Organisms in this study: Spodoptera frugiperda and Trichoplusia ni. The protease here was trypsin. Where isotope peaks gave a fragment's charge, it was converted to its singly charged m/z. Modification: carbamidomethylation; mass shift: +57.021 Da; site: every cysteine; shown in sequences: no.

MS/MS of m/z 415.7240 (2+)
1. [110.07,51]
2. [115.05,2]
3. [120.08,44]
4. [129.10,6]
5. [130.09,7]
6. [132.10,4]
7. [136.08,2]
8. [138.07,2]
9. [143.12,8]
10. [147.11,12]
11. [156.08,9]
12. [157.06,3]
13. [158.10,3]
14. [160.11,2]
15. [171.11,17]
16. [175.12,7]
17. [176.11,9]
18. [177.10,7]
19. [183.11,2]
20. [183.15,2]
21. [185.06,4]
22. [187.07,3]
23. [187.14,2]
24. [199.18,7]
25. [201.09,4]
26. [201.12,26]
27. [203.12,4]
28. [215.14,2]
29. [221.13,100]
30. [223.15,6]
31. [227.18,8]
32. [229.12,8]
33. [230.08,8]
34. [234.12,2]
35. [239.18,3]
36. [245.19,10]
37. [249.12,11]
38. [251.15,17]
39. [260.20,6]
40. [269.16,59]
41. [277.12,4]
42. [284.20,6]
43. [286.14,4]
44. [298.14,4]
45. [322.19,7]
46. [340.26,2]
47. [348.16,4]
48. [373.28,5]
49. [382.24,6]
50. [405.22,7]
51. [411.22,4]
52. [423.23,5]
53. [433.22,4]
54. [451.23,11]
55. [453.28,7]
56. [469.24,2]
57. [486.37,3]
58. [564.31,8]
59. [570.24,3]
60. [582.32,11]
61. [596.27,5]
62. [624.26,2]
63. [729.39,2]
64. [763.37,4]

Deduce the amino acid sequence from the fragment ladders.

Precursor m/z 415.7240, charge 2+, neutral mass 829.433 Da.

From the C-terminus, the y series, with water plus one proton (19.018) as its origin:
y1 132.10: +113.08 = L/I
y2 269.16: +137.06 = H
y3 382.24: +113.08 = L/I
y4 453.28: +71.04 = A
y5 582.32: +129.04 = E
y6 729.39: +147.07 = F
Gap from the last y ion to MH+: 101.05 = T

matched_peptide = TFEALHL; calculated_mass = 829.433 Da. Note that the steps do not separate L from I.

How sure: very high
Peak identities:
* 110.07 = immonium H
* 120.08 = immonium F
* 132.10 = y1
* 201.09 = int EA
* 221.13 = a2
* 249.12 = b2
* 251.15 = y2-H2O
* 269.16 = y2
* 277.12 = int FE
* 322.19 = int ALH
* 348.16 = int FEA
* 382.24 = y3
* 451.23 = int EALH
* 453.28 = y4
* 564.31 = y5-H2O
* 582.32 = y5
* 729.39 = y6